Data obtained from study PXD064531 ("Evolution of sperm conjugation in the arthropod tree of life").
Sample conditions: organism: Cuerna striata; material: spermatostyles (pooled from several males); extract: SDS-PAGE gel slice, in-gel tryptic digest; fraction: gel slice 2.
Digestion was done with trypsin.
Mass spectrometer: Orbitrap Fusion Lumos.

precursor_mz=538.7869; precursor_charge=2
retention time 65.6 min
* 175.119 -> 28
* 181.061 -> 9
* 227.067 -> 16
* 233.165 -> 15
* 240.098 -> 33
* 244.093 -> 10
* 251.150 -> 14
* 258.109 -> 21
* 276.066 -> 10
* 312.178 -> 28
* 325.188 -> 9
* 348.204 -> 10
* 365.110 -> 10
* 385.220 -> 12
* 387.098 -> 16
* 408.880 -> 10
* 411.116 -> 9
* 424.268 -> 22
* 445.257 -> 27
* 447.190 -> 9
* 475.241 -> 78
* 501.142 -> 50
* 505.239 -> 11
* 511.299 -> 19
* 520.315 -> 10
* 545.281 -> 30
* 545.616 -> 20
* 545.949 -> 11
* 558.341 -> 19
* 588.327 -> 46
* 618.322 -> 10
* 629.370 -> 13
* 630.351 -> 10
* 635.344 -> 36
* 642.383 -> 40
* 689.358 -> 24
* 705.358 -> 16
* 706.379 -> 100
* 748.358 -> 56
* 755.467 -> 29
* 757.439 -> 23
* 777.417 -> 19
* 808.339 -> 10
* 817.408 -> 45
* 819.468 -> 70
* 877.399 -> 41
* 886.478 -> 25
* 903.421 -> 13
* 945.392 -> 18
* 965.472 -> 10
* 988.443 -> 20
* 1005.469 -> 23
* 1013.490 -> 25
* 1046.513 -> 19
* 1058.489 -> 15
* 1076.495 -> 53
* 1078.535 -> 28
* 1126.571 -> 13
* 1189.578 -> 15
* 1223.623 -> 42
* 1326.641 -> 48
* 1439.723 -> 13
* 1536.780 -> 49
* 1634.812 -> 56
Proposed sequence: EQIADM[Oxidation]LLK - 0.99
Mods: oxidation on M6 | Formula: C46H81N11O16S | Calculated monoisotopic mass: 1075.5583 Da | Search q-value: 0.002 | Neutral mass: 1075.559 Da | Residues the ladder does not order: E1-Q2, M6-K9
Interpreted peaks:
* 175.119 -> 28 (none)
* 181.061 -> 9 (none)
* 227.067 -> 16 (none)
* 233.165 -> 15 (none)
* 240.098 -> 33 (b2-H2O)
* 244.093 -> 10 (none)
* 251.150 -> 14 (none)
* 258.109 -> 21 (b2)
* 276.066 -> 10 (none)
* 312.178 -> 28 (none)
* 325.188 -> 9 (none)
* 348.204 -> 10 (none)
* 365.110 -> 10 (none)
* 385.220 -> 12 (none)
* 387.098 -> 16 (none)
* 408.880 -> 10 (none)
* 411.116 -> 9 (none)
* 424.268 -> 22 (none)
* 445.257 -> 27 (none)
* 447.190 -> 9 (none)
* 475.241 -> 78 (none)
* 501.142 -> 50 (none)
* 505.239 -> 11 (none)
* 511.299 -> 19 (none)
* 520.315 -> 10 (y4)
* 545.281 -> 30 (none)
* 545.616 -> 20 (none)
* 545.949 -> 11 (none)
* 558.341 -> 19 (none)
* 588.327 -> 46 (none)
* 618.322 -> 10 (y5-NH3)
* 629.370 -> 13 (none)
* 630.351 -> 10 (none)
* 635.344 -> 36 (y5)
* 642.383 -> 40 (y6-CH4SO)
* 689.358 -> 24 (y6-NH3)
* 705.358 -> 16 (none)
* 706.379 -> 100 (y6)
* 748.358 -> 56 (none)
* 755.467 -> 29 (y7-CH4SO)
* 757.439 -> 23 (none)
* 777.417 -> 19 (none)
* 808.339 -> 10 (none)
* 817.408 -> 45 (none)
* 819.468 -> 70 (y7)
* 877.399 -> 41 (none)
* 886.478 -> 25 (none)
* 903.421 -> 13 (none)
* 945.392 -> 18 (none)
* 965.472 -> 10 (none)
* 988.443 -> 20 (none)
* 1005.469 -> 23 (none)
* 1013.490 -> 25 (none)
* 1046.513 -> 19 (none)
* 1058.489 -> 15 (none)
* 1076.495 -> 53 (none)
* 1078.535 -> 28 (none)
* 1126.571 -> 13 (none)
* 1189.578 -> 15 (none)
* 1223.623 -> 42 (none)
* 1326.641 -> 48 (none)
* 1439.723 -> 13 (none)
* 1536.780 -> 49 (none)
* 1634.812 -> 56 (none)